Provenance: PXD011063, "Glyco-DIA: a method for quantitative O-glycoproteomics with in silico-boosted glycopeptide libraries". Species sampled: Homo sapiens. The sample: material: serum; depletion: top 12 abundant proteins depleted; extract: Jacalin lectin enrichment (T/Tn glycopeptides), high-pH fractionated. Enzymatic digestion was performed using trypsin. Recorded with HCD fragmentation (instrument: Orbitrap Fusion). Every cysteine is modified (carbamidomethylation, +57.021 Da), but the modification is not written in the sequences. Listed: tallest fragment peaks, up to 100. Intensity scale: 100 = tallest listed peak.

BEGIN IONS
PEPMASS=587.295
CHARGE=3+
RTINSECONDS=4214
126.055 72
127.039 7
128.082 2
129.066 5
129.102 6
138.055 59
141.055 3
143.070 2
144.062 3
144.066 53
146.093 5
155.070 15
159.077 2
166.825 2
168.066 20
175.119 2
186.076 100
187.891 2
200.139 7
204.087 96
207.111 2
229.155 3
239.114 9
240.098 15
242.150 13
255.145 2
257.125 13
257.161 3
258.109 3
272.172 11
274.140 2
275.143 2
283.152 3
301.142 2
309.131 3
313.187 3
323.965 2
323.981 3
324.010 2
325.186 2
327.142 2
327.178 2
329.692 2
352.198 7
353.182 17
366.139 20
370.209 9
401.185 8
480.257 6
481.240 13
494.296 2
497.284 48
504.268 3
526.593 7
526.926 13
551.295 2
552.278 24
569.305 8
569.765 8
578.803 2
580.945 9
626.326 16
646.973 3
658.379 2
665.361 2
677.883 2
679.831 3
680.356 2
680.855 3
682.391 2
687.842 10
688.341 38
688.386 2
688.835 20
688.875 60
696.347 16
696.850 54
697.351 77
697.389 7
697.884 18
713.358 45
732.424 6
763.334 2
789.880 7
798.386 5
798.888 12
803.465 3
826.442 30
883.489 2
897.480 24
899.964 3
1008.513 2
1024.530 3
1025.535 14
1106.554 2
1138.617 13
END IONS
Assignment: no confident match